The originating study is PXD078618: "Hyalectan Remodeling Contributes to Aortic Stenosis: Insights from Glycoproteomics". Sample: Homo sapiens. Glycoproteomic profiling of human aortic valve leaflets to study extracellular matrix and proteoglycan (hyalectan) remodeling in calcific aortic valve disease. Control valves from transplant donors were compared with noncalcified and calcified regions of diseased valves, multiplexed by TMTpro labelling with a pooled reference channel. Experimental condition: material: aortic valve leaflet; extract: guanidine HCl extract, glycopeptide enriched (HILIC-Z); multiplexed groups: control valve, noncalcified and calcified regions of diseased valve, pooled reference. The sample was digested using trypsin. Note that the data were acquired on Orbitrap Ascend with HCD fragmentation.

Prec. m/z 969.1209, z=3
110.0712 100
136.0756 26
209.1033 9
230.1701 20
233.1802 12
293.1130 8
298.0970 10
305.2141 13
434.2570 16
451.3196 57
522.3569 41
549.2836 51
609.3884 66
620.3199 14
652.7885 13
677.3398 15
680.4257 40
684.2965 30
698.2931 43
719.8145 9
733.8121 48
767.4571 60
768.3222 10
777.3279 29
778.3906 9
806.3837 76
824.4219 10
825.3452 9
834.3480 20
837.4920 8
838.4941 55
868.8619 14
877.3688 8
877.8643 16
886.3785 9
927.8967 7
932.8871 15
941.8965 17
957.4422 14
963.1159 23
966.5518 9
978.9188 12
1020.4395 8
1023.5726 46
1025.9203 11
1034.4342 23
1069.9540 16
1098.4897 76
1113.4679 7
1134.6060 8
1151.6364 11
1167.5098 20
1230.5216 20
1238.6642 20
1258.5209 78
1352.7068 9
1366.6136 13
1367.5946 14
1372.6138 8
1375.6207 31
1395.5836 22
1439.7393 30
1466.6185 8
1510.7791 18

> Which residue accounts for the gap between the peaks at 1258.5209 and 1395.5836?
The observed gap, 137.0627, agrees with the residue mass of histidine (H), 137.0589.

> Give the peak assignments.
imm H (110.0712) | imm Y (136.0756) | internal-HA (209.1033) | internal-EY (293.1130) | internal-C(cam)H (298.0970) | cleaved tag (305.2141) | b1 (434.2570) | y1 (451.3196) | y2 (522.3569) | b2 (549.2836) | y3 (609.3884) | b3 (620.3199) | b4 (677.3398) | y4 (680.4257) | b9 2+ (698.2931) | b10 2+ (733.8121) | y5 (767.4571) | b11-H2O 2+ (768.3222) | b11 2+ (777.3279) | a5 (778.3906) | b5 (806.3837) | y14 2+ (824.4219) | b12-H2O 2+ (825.3452) | b12 2+ (834.3480) | y6 (838.4941) | b13-H2O 2+ (868.8619) | b13 2+ (877.8643) | b14-H2O 2+ (932.8871) | b14 2+ (941.8965) | precursor-H2O 3+ (963.1159) | y7 (966.5518) | y8 (1023.5726) | b16-NH3 2+ (1025.9203) | b16 2+ (1034.4342) | b17 2+ (1069.9540) | b7 (1098.4897) | b18 2+ (1113.4679) | y9-NH3 (1134.6060) | y9 (1151.6364) | a8 (1230.5216) | y10 (1238.6642) | b8 (1258.5209) | y11 (1352.7068) | b9 (1395.5836) | y12 (1439.7393) | b10 (1466.6185) | y13 (1510.7791)

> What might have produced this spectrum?
(tmtpro)-EDAGEYEC(cam)HASNSQGQASASAK(tmtpro) [secure, 99%]

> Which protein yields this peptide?
Insulin-like growth factor-binding protein 7 (IGFBP7, Q16270), residues 241 to 262.

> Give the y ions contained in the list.
y1, y2, y3, y4, y5, y6, y7, y8, y9, y10, y11, y12, y13 and y14.